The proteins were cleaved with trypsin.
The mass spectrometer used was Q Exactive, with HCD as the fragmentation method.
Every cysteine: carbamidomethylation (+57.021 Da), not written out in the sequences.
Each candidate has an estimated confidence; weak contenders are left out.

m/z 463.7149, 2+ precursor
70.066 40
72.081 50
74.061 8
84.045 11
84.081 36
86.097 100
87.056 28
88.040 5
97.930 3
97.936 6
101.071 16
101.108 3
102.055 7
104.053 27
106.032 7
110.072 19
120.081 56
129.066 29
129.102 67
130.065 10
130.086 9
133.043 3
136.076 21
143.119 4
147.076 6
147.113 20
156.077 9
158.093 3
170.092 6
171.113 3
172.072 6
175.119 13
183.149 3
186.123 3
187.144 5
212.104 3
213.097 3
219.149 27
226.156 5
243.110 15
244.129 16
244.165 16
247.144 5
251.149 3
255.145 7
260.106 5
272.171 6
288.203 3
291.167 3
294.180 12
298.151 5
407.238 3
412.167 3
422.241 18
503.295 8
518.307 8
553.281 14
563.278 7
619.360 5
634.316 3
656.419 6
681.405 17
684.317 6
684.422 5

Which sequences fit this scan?
AGNMMGAFK
Est. probability: 99%

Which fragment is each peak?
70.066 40 none
72.081 50 none
74.061 8 none
84.045 11 none
84.081 36 immonium K-17
86.097 100 none
87.056 28 immonium N
88.040 5 none
97.930 3 none
97.936 6 none
101.071 16 a2
101.108 3 immonium K
102.055 7 none
104.053 27 immonium M
106.032 7 none
110.072 19 none
120.081 56 immonium F
129.066 29 b2
129.102 67 y1-18
130.065 10 none
130.086 9 y1-17
133.043 3 none
136.076 21 none
143.119 4 none
147.076 6 none
147.113 20 y1
156.077 9 none
158.093 3 none
170.092 6 none
171.113 3 none
172.072 6 none
175.119 13 none
183.149 3 none
186.123 3 none
187.144 5 none
212.104 3 none
213.097 3 none
219.149 27 none
226.156 5 none
243.110 15 b3
244.129 16 none
244.165 16 none
247.144 5 none
251.149 3 none
255.145 7 none
260.106 5 int. MGA
272.171 6 none
288.203 3 none
291.167 3 none
294.180 12 y2
298.151 5 none
407.238 3 none
412.167 3 none
422.241 18 y4
503.295 8 none
518.307 8 none
553.281 14 y5
563.278 7 none
619.360 5 none
634.316 3 none
656.419 6 none
681.405 17 none
684.317 6 y6
684.422 5 none

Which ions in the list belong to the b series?
b2 and b3.

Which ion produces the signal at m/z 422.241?
The peak at m/z 422.241 is y4: the last 4 residues (GAFK), charge 1+.

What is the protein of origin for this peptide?
ShKT domain-containing protein (NEMVEDRAFT_v1g239871, A7RPY1), residues 168 to 176.